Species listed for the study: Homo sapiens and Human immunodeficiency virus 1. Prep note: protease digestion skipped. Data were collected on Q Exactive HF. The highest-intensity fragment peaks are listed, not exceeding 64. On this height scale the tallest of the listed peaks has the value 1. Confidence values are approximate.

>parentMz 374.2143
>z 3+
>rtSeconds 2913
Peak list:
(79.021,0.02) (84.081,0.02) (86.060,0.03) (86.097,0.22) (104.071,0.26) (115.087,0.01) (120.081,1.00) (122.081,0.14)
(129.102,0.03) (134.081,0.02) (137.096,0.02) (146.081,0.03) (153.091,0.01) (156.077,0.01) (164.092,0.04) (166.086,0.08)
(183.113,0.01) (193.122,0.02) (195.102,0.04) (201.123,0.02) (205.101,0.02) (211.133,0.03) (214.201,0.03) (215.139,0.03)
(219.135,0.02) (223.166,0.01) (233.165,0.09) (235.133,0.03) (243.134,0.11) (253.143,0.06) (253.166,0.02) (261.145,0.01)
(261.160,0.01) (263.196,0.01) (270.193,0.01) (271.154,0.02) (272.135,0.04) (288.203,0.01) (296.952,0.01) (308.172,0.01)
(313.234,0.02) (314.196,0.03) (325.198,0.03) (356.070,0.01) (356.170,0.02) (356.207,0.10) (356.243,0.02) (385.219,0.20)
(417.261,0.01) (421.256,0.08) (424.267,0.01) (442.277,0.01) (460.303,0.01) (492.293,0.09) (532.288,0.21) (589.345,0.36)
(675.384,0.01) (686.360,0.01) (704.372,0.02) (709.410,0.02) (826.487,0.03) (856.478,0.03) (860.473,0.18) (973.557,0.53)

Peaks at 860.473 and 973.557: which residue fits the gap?
The residue mass of leucine or isoleucine (L/I) is 113.084, which matches the gap of 113.084.

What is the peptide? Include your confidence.
  FLRDPARVF | firm, 99%

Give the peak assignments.
mz,ion
166.086,y1
421.256,y3
211.133,y3^2+
492.293,y4
589.345,y5
704.372,y6
860.473,y7
973.557,y8
261.160,b2
417.261,b3
532.288,b4
856.478,b7
686.360,y6-18
233.165,a2
270.193,internal-LR
272.135,internal-RD
325.198,internal-PAR
385.219,internal-LRD
424.267,internal-PARV
86.097,immonium L/I
120.081,immonium F